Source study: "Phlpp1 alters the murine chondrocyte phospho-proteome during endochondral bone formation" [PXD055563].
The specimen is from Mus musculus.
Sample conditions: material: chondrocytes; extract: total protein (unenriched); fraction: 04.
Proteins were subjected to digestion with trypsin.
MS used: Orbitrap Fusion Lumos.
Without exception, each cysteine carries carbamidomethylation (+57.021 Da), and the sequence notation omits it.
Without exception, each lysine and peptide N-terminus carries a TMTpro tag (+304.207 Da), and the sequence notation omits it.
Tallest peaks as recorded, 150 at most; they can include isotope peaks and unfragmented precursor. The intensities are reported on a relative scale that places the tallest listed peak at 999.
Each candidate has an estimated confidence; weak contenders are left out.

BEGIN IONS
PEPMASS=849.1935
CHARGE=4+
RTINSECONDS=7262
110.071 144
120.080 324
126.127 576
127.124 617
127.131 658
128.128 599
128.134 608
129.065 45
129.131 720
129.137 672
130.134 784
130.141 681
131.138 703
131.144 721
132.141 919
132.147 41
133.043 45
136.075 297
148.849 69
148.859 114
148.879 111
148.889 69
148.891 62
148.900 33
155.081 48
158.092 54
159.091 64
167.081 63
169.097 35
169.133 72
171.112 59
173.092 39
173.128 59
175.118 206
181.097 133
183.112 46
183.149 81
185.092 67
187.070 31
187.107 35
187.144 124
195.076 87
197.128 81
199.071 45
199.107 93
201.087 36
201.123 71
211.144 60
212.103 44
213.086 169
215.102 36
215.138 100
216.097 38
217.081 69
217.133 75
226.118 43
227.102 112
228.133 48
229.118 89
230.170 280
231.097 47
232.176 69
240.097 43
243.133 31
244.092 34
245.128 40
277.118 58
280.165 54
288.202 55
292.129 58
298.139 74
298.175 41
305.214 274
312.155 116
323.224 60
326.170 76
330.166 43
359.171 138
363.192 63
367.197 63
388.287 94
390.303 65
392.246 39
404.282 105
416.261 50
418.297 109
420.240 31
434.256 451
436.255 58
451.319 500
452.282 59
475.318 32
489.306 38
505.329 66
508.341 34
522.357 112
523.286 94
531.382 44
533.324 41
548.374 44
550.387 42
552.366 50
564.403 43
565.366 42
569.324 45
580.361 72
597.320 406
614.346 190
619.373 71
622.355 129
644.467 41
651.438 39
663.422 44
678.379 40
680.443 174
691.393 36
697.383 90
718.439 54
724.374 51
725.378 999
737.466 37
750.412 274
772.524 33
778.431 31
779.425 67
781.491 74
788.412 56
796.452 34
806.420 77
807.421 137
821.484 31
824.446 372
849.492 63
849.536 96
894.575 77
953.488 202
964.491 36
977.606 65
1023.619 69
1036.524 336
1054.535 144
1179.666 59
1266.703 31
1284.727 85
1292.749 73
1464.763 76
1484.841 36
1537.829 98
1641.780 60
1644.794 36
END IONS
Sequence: EYQVETIVDTLCTNMLSDKEQLR
Chance of being right: 99%
Matched intensity: 61%
Bonds covered: 13 of 22
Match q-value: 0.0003
Organism: Mus musculus
Order not shown by the fragments: I7-T13, N14-M15, S17-D18, K19-E20
Fragment matches: 175.118 (y1); 288.202 (y2); 416.261 (y3); 977.606 (y5); 489.306 (y5 2+); 1179.666 (y7); 1292.749 (y8); 1537.829 (y10); 434.256 (b1); 597.320 (b2); 725.378 (b3); 824.446 (b4); 953.488 (b5); 1054.535 (b6); 158.092 (y1-NH3); 807.421 (b4-NH3); 1036.524 (b6-H2O); 1464.763 (b10-H2O); 569.324 (a2); 697.383 (a3); 796.452 (a4); 312.155 (int. VET-H2O); 330.166 (int. VET); 133.043 (imm C(cam)); 136.075 (imm Y); 305.214 (intact tag); 126.127 (reporter ion); 127.124 (reporter ion); 127.131 (reporter ion); 128.128 (reporter ion); 128.134 (reporter ion); 129.131 (reporter ion); 129.137 (reporter ion); 130.134 (reporter ion); 130.141 (reporter ion); 131.138 (reporter ion); 131.144 (reporter ion); 132.141 (reporter ion); 132.147 (reporter ion)